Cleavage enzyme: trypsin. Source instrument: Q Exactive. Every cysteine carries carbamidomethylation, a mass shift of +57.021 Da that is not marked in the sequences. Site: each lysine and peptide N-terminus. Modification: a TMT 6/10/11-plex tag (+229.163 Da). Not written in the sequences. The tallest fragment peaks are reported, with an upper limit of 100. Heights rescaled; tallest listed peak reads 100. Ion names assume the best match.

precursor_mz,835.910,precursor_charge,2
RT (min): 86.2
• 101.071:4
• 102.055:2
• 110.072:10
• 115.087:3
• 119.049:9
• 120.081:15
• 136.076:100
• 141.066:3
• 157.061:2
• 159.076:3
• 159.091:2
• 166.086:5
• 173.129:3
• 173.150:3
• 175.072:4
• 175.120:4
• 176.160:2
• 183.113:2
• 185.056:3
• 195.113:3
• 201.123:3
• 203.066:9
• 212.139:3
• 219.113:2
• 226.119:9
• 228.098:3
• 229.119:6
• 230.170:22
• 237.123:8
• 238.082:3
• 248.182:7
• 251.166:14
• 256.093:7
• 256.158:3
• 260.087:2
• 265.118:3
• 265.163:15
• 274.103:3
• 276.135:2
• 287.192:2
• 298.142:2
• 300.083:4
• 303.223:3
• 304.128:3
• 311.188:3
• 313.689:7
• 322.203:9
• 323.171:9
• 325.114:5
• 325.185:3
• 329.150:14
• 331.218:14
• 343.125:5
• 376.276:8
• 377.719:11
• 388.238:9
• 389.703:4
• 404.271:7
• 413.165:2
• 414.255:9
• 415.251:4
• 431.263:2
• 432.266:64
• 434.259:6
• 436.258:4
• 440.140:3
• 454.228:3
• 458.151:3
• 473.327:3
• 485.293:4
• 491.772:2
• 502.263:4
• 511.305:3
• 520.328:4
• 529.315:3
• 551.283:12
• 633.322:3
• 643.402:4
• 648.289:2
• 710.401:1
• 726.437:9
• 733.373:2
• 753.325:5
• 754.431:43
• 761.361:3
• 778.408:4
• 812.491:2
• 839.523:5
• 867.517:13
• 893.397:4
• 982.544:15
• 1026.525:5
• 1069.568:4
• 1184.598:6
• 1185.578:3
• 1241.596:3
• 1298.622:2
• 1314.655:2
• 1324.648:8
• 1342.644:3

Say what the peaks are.
  166.086 y1
  329.150 y2
  331.218 b1
  432.266 b2
  529.315 b3
  754.431 b5
  867.517 b6
  982.544 b7
  1069.568 b8
  1184.598 b9
  414.255 b2-H2O
  511.305 b3-H2O
  1324.648 b11-H2O
  303.223 a1
  404.271 a2
  726.437 a5
  839.523 a6
  141.066 internal GT-H2O
  159.076 internal GT
  175.072 internal DS-CO
  185.056 internal DS-H2O
  195.113 internal PP
  201.123 internal LD-CO
  203.066 internal DS
  226.119 internal PQ
  229.119 internal LD
  237.123 internal TY-CO
  256.093 internal DGT-H2O
  260.087 internal SDG
  265.118 internal TY
  274.103 internal DGT
  323.171 internal PPQ
  436.258 internal PPQL
  454.228 internal PQLD
  551.283 internal PPQLD
  101.071 imm. Q
  120.081 imm. F
  136.076 imm. Y
  230.170 cleaved tag

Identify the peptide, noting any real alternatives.
#1 TTPPQLDSDGTYF: firm, 99%

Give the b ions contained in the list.
b1, b2, b3, b5, b6, b7, b8 and b9.